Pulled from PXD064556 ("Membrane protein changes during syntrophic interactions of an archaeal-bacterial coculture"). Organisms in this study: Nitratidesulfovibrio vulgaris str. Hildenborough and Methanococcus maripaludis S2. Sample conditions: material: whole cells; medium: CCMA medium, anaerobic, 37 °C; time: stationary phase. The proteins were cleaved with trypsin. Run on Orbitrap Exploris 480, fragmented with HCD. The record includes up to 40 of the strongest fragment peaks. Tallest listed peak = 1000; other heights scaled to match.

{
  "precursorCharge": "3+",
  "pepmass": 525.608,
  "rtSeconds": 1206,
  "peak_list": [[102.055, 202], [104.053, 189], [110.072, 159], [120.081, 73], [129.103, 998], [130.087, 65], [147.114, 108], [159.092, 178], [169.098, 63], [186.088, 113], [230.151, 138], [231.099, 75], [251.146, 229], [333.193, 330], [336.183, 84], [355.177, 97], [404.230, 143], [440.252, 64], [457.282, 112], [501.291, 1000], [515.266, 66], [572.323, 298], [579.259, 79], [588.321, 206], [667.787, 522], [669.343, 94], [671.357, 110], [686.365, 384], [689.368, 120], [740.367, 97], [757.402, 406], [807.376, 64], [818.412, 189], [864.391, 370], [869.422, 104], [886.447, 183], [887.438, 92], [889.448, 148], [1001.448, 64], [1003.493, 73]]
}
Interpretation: TKINMTEANAPAWK
Match confidence: 99%
Runners-up: n/a
Modified residues: none; Molecular formula: C69H111N19O21S; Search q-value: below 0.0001; Organism: Methanococcus maripaludis; Precursor neutral mass: 1573.802 Da
Assignments: y1-H2O = 129.103; y7 = 757.402; y6 = 686.365; y2 = 333.193; y5 = 572.323; y4^2 = 251.146; b5 = 588.321; E immonium = 102.055; b7 = 818.412; M immonium = 104.053; y8 = 886.447; W immonium = 159.092; b8 = 889.448; y3 = 404.230; b2 = 230.151; b6 = 689.368; int. AN = 186.088; b4 = 457.282; b6-H2O = 671.357; y1 = 147.114; y8-NH3 = 869.422; int. PAW = 355.177; y6-NH3 = 669.343; b6-H2O^2 = 336.183; int. TE = 231.099; b9 = 1003.493; y1-NH3 = 130.087; b4-NH3 = 440.252; int. AP = 169.098